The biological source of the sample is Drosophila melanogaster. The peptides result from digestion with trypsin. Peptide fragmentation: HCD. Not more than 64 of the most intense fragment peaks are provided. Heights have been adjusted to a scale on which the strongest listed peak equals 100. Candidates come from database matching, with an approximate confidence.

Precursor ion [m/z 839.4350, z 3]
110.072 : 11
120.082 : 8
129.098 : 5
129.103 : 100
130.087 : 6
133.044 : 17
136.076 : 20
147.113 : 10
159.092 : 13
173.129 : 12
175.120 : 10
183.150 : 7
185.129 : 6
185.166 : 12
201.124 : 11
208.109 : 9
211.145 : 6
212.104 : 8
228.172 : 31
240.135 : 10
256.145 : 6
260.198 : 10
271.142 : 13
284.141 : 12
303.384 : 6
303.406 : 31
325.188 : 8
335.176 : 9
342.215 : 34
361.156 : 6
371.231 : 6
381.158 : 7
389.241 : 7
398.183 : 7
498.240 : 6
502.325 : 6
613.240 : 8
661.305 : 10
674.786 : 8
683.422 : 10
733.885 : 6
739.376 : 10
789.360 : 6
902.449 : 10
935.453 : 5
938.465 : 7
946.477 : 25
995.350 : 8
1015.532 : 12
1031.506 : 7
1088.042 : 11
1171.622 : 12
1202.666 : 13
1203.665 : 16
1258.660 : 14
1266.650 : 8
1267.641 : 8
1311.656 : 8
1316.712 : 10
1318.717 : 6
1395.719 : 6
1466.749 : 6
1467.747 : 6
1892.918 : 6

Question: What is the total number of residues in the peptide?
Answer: The peptide is 22 residues long.

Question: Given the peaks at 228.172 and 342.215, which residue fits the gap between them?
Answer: The interval measures 114.043 and matches asparagine (N), residue mass 114.043.

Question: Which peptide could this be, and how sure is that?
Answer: VKNPWPNVDAHSGVLLQYYGMK
Estimated probability: 99%

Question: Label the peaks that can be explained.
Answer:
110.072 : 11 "H immonium"
120.082 : 8 "?"
129.098 : 5 "?"
129.103 : 100 "y1-H2O+"
130.087 : 6 "y1-NH3+"
133.044 : 17 "?"
136.076 : 20 "Y immonium"
147.113 : 10 "y1+"
159.092 : 13 "W immonium"
173.129 : 12 "?"
175.120 : 10 "?"
183.150 : 7 "?"
185.129 : 6 "?"
185.166 : 12 "?"
201.124 : 11 "?"
208.109 : 9 "?"
211.145 : 6 "b2-NH3+"
212.104 : 8 "?"
228.172 : 31 "b2+"
240.135 : 10 "?"
256.145 : 6 "?"
260.198 : 10 "?"
271.142 : 13 "?"
284.141 : 12 "?"
303.384 : 6 "?"
303.406 : 31 "?"
325.188 : 8 "b3-NH3+"
335.176 : 9 "y3+"
342.215 : 34 "b3+"
361.156 : 6 "?"
371.231 : 6 "?"
381.158 : 7 "?"
389.241 : 7 "?"
398.183 : 7 "int. NPW"
498.240 : 6 "y4+"
502.325 : 6 "?"
613.240 : 8 "?"
661.305 : 10 "y5+"
674.786 : 8 "?"
683.422 : 10 "?"
733.885 : 6 "y13++"
739.376 : 10 "?"
789.360 : 6 "y6+"
902.449 : 10 "y7+"
935.453 : 5 "?"
938.465 : 7 "?"
946.477 : 25 "y17++"
995.350 : 8 "?"
1015.532 : 12 "y8+"
1031.506 : 7 "?"
1088.042 : 11 "y19++"
1171.622 : 12 "y10+"
1202.666 : 13 "?"
1203.665 : 16 "?"
1258.660 : 14 "y11+"
1266.650 : 8 "?"
1267.641 : 8 "?"
1311.656 : 8 "?"
1316.712 : 10 "?"
1318.717 : 6 "?"
1395.719 : 6 "y12+"
1466.749 : 6 "y13+"
1467.747 : 6 "y13+ isotope"
1892.918 : 6 "?"